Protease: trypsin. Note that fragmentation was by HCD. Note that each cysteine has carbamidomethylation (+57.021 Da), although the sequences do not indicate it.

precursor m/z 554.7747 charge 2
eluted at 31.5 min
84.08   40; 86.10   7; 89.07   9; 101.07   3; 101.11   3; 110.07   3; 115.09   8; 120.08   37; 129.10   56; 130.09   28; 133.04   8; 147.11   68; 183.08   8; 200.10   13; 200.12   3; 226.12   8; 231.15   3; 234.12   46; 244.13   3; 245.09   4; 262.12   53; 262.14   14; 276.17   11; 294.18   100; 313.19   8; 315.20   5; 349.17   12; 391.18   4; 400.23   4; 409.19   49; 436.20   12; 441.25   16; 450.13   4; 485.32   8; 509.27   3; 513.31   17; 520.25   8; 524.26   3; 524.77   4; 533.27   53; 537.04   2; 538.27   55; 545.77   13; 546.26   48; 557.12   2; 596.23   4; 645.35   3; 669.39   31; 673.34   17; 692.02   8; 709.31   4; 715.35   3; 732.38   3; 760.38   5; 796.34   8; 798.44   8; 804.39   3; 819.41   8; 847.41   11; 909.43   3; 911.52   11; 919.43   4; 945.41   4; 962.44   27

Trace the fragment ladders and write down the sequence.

In neutral form, the 2+ precursor at m/z 554.7747 has a mass of 1107.535 Da.

With water plus a proton (19.018) as the starting point, the y ladder from the C-terminus reads:
y1 147.11: +128.09 = K
y2 262.14: +115.03 = D
y3 349.17: +87.03 = S
y4 436.20: +87.03 = S
y5 596.23: +160.03 = C(+57.02)
y6 709.31: +113.08 = L/I
y7 796.34: +87.03 = S
y8 909.43: +113.09 = L/I
From the end of the y ladder to the whole peptide (MH+): 199.11 = a gap that could be A + K, or A + Q

In the b series, reading runs from the N-terminus and begins at a proton (1.007):
b ion 200.12: +199.11 = a gap that could be A + K, or A + Q
b ion 400.23: +200.11 = a gap that could be L/I + S, or T + V
b ion 513.31: +113.08 = L/I
b ion 673.34: +160.03 = C(+57.02)
b ion 760.38: +87.04 = S
b ion 847.41: +87.03 = S
b ion 962.44: +115.03 = D
Whole peptide (MH+, less water) minus the last b ion: 128.09 = K

What the steps support is [199.11 Da]LSLCSSDK; they leave the rest open. Any L could be I.

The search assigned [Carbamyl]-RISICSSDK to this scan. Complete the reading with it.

199.11 Da is [Carbamyl]-R, whose residues add up to 199.107.
Whole peptide: calculated 1107.534 Da, measured 1107.535.

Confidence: firm
Fragment ions:
mz,ion
147.11,y1
262.14,y2
349.17,y3
436.20,y4
596.23,y5
709.31,y6
796.34,y7
909.43,y8
200.12,b1
400.23,b3
513.31,b4
673.34,b5
760.38,b6
847.41,b7
962.44,b8
129.10,y1-H2O
130.09,y1-NH3
244.13,y2-H2O
945.41,b8-NH3
485.32,a4
645.35,a5
732.38,a6
819.41,a7
545.77,p-H2O²⁺
546.26,p-NH3²⁺
450.13,internal CSSD
84.08,immonium K-NH3
86.10,immonium L/I
101.11,immonium K
133.04,immonium C(cam)